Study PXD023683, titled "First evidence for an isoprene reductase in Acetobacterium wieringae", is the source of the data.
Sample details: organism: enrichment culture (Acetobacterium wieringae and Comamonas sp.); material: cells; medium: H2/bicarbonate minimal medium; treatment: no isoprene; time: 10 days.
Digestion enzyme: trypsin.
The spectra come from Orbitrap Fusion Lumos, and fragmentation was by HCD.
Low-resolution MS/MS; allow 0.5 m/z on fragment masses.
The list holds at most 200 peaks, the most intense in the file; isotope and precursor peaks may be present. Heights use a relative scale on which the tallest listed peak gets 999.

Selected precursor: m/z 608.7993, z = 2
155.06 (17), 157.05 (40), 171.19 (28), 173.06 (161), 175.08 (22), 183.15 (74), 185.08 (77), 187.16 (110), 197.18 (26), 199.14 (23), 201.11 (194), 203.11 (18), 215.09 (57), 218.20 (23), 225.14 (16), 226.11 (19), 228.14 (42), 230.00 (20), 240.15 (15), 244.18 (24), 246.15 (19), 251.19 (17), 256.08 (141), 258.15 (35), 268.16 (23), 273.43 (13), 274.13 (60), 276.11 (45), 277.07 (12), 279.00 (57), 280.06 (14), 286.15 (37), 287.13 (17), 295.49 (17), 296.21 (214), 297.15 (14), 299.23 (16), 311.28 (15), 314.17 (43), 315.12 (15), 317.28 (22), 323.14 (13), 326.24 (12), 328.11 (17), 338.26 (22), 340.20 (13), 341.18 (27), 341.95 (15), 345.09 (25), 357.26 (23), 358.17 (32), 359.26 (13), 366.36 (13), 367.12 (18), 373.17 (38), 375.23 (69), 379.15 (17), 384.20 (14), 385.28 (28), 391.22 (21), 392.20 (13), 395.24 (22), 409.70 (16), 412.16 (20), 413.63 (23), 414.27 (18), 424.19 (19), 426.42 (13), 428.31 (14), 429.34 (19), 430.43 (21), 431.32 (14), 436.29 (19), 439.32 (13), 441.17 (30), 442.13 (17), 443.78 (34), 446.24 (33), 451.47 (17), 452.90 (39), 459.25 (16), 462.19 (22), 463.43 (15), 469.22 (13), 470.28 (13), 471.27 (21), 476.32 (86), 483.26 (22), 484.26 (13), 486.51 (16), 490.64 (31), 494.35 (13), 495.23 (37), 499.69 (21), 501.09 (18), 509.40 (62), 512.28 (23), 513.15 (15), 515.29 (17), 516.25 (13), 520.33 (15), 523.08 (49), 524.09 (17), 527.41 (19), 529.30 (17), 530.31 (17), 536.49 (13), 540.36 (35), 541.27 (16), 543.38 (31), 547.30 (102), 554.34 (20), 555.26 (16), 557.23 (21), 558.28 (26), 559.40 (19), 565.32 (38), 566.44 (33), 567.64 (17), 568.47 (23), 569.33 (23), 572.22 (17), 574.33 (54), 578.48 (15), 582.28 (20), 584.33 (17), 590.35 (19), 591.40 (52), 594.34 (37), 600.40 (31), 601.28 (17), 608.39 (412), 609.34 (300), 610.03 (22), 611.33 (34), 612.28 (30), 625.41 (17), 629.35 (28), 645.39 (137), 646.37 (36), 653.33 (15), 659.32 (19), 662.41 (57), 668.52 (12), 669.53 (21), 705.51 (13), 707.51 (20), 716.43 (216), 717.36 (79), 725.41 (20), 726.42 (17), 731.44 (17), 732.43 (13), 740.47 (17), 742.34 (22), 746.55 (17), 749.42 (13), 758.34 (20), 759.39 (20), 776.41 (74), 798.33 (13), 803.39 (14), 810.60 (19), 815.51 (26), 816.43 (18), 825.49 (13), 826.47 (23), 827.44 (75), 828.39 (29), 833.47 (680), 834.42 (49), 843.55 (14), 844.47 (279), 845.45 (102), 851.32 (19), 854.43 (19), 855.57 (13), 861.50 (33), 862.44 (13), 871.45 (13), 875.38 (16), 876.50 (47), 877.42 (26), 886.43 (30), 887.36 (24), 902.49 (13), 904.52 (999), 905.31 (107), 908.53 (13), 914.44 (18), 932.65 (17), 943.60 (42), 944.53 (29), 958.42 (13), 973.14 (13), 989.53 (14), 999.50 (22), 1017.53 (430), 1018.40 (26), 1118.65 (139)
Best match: DSAVQAAQEAAR [firm]
Modified residues: none
Molecular formula: C48H81N17O20
Theoretical neutral mass: 1215.5844 Da
Precursor error: -0.3 ppm
Intensity explained: 15%
Backbone bonds with an ion: 7 of 11
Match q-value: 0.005
Neutral mass: 1215.584 Da
Order not shown by the fragments: D1-A3, A10-R12
Peak annotations:
844.47	y8
716.43	y7
256.08	b3-H2O
645.39	y6
845.45	y8 13C
717.36	y7 13C
185.08	b2-H2O
274.13	b3
574.33	y5
373.17	b4
646.37	y6 13C
446.24	y4
826.47	y8-H2O
483.26	b5-H2O
317.28	y3
554.34	b6-H2O